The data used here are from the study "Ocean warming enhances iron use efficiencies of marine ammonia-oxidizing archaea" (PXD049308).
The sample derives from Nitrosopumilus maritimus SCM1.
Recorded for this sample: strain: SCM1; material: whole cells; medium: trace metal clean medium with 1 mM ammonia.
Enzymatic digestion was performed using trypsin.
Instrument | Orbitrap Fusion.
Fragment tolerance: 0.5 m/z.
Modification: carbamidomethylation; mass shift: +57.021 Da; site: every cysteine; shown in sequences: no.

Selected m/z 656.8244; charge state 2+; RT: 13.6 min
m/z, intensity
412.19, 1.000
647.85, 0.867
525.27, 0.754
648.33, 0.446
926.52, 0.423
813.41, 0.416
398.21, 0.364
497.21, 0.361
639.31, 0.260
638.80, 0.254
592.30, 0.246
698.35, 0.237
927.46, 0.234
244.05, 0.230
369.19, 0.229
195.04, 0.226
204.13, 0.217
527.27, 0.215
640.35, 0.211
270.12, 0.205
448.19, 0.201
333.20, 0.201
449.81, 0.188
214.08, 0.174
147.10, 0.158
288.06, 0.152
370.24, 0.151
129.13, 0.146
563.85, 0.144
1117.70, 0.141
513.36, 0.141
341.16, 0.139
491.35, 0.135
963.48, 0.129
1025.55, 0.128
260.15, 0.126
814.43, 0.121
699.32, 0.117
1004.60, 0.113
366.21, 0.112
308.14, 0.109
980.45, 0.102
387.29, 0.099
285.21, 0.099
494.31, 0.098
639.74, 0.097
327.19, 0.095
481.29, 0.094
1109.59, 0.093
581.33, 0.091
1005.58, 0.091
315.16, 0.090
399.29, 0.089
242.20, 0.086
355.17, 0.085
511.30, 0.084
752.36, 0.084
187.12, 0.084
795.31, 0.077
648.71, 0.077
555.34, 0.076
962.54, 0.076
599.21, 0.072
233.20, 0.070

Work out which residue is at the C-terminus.
That is lysine (K).

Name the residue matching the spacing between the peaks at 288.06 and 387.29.
Between the peaks lies a gap of 99.23, matching valine (V), for which the residue mass is 99.07.

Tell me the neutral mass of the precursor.
A neutral mass of 1311.634 Da follows from (m/z − 1.00728) × 2.

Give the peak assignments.
y1-H2O (129.13); y1 (147.10); b2 (187.12); y2 (204.13); a3 (260.15); b3-H2O (270.12); b3 (288.06); y3-H2O (315.16); y3 (333.20); b4-H2O (369.19); b4 (387.29); y7-H2O++ (398.21); y4 (448.19); y9++ (513.36); y10++ (563.85); y11++ (592.30); parent-H2O++ (647.85); y6 (698.35); y6 isotope (699.32); b7 (752.36); y7-H2O (795.31); y7 (813.41); y7 isotope (814.43); y8 (926.52); y8 isotope (927.46); b9-H2O (962.54); b9 (980.45); y9 (1025.55); b10 or y10-NH3 (1109.59)

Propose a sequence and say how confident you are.
* EGTVIDHIDEGK, 0.99

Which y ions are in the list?
y1, y2, y3, y4, y6, y7, y8, y9, y10 and y11.